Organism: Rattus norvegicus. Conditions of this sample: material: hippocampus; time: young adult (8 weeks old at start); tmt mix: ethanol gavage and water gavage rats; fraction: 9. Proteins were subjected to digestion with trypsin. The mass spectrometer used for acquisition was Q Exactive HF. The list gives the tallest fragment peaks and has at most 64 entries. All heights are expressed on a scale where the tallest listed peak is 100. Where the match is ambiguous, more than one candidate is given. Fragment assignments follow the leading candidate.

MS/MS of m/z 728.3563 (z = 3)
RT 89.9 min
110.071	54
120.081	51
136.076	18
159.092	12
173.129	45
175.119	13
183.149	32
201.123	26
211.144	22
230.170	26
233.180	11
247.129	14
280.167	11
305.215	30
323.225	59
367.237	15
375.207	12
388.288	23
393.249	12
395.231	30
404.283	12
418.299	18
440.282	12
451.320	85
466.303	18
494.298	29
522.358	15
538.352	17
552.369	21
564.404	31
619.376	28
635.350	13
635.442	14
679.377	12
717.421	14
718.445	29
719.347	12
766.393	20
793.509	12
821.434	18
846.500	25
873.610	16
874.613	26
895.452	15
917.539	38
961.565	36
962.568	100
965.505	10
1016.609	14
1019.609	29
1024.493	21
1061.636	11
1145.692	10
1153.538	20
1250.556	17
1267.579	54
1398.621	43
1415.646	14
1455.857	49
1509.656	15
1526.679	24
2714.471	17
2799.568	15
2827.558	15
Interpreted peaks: 1267.579 b8+; 1398.621 b9+; 305.215 tag ion; 1526.679 b10+; 1024.493 b6+; 1153.538 b7+; 1250.556 b8-NH3+; 895.452 b5+; 1509.656 b10-NH3+; 247.129 y2+; 679.377 b3+
Matches:
#1 MDK[TMTpro]SEEENMQPLLSLD (fairly high, 90%)
Theoretical neutral mass: 2182.0458 Da
Precursor mass error: +0.6 ppm
Share of listed intensity explained: 17%
Bonds covered: 8 of 15
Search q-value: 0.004
Source protein: Clavesin-2 (Clvs2, A6JUQ6)